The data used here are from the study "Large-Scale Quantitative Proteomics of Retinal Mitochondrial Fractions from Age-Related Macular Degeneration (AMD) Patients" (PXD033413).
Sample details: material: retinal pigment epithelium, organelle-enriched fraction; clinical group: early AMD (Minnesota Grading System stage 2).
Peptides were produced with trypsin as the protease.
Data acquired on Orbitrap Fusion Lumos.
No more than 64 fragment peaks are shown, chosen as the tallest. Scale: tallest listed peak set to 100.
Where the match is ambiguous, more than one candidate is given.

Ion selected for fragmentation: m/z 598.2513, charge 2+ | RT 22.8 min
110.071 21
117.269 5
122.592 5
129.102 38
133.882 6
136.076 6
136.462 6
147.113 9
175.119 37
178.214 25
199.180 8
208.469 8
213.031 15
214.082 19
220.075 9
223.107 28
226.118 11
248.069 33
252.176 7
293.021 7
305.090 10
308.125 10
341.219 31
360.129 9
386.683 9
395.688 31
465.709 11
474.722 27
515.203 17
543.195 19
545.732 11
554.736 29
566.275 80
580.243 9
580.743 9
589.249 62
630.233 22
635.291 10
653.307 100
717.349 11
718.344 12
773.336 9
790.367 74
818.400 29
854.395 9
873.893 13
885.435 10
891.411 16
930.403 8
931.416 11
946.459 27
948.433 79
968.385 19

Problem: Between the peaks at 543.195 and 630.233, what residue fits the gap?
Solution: Here the gap is 87.038, a match for serine (S) with its residue mass of 87.032.

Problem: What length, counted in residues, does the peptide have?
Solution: It contains 10 residues.

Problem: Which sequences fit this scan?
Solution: SC(cam)GTHSPYMR
Confidence: 0.99

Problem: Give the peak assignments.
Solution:
175.119 y1
566.275 y4
653.307 y5
790.367 y6
395.688 y6++
891.411 y7
948.433 y8
474.722 y8++
554.736 y9++
248.069 b2
305.090 b3
543.195 b5
630.233 b6
635.291 y5-H2O
773.336 y6-NH3
386.683 y6-H2O++
931.416 y8-NH3
545.732 y9-H2O++
220.075 a2
515.203 a5
589.249 p-H2O++
110.071 imm H
136.076 imm Y

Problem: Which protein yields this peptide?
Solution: Autotaxin (ENPP2, Q13822), residues 194 to 203.

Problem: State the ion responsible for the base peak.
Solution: Ion y5 is the peak at m/z 653.307: the last 5 residues (SPYMR), charge 1+.

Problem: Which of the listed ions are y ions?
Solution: y1, y4, y5, y6, y7, y8 and y9.